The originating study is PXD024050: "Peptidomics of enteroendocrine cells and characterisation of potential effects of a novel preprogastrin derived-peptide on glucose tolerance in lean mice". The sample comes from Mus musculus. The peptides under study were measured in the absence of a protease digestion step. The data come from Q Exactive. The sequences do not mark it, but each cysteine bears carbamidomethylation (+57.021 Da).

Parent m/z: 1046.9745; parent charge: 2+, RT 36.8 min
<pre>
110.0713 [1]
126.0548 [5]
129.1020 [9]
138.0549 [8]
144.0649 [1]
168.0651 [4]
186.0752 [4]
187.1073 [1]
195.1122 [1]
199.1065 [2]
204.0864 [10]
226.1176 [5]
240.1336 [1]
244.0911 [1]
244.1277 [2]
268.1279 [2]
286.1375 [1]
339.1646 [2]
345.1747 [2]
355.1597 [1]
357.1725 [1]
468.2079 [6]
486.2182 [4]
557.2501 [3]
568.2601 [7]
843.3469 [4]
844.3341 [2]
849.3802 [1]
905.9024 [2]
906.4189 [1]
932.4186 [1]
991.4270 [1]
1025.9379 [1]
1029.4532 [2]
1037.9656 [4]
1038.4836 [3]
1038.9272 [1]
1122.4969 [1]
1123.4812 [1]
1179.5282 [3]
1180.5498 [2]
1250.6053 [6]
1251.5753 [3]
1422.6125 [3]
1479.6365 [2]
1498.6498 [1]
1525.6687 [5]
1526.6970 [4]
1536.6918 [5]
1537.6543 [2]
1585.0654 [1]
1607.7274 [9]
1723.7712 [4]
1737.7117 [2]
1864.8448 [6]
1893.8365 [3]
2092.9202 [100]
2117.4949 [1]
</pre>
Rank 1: [+42.0106]-ADKEAGGGDAGPRETAPTSTY, 90%
Modified residues: acetylation on the N-terminus | Calculated monoisotopic mass: 2091.9345 Da | Mass error: -0.0 ppm | Share of listed intensity explained: 68% | Backbone bonds with an ion: 10 of 20 | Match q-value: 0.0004 | Neutral mass: 2091.934 Da
Identified fragments: 226.1176 internal AGP, 244.0911 internal GDA, 268.1279 internal PTS-H2O, 286.1375 internal PTS, 339.1646 b3-H2O, 357.1725 b3, 468.2079 b4-H2O, 486.2182 b4, 557.2501 b5, 568.2601 y5, 843.3469 b9, 905.9024 b19++, 1037.9656 precursor-H2O++, 1250.6053 y12, 1422.6125 y14, 1479.6365 y15, 1525.6687 b16, 1536.6918 y16, 1607.7274 y17, 1723.7712 b18, 1864.8448 y19, 1893.8365 b20-H2O, 2092.9202 precursor